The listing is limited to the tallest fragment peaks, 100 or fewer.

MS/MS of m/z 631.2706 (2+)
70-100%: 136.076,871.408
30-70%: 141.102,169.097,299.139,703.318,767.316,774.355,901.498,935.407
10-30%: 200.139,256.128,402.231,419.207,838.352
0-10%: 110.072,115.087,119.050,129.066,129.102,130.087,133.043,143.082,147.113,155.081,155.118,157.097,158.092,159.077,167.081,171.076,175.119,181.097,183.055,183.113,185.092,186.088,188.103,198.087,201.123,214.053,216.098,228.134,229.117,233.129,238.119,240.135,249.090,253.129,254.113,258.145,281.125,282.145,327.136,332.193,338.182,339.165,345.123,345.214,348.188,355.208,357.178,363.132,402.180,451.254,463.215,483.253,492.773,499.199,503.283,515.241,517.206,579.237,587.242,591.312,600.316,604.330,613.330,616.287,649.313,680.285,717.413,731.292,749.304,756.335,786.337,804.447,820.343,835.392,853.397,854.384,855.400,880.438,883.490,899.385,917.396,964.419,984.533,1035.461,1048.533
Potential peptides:
1. YYPASTC[Carbamidomethyl]PM[Oxidation]R | 95%
PTMs: carbamidomethylation on C7 and oxidation on M9; Precursor mass error: -0.1 ppm; Bond coverage: 7 of 9; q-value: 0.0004; Observed mass: 1260.527 Da; Residues the ladder does not order: P8-M9
Ion assignments: y1 = 175.119; y3 = 419.207; y4 = 579.237; y5 = 680.285; y6 = 767.316; y7 = 838.352; y8 = 935.407; b2 = 327.136; y1-17 = 158.092; y3-64 = 355.208; y3-17 = 402.180; y4-64 = 515.241; y5-64 = 616.287; y6-64 = 703.318; y6-18 = 749.304; y7-64 = 774.355; y7-18 = 820.343; y8-64 = 871.408; y8-18 = 917.396; a2 = 299.139; int. PAS-18 = 238.119; int. PAS = 256.128; int. PAST = 357.178; int. PASTC[Carbamidomethyl] = 517.206; immonium C(cam) = 133.043; immonium Y = 136.076

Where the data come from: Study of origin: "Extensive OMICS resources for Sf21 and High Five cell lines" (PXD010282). Species in the dataset: Spodoptera frugiperda and Trichoplusia ni. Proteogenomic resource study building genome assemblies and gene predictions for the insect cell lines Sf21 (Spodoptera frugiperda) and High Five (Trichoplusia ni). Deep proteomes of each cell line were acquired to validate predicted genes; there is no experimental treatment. Recorded for this sample: strain: Sf21; material: cells; extract: tryptic peptides, high pH reversed-phase prefractionated; method: MaxQuant Andromeda peak list, HCD FTMS. Protein cleavage by trypsin. Processing: isotope clusters collapsed and converted to charge 1; other peaks left as measured.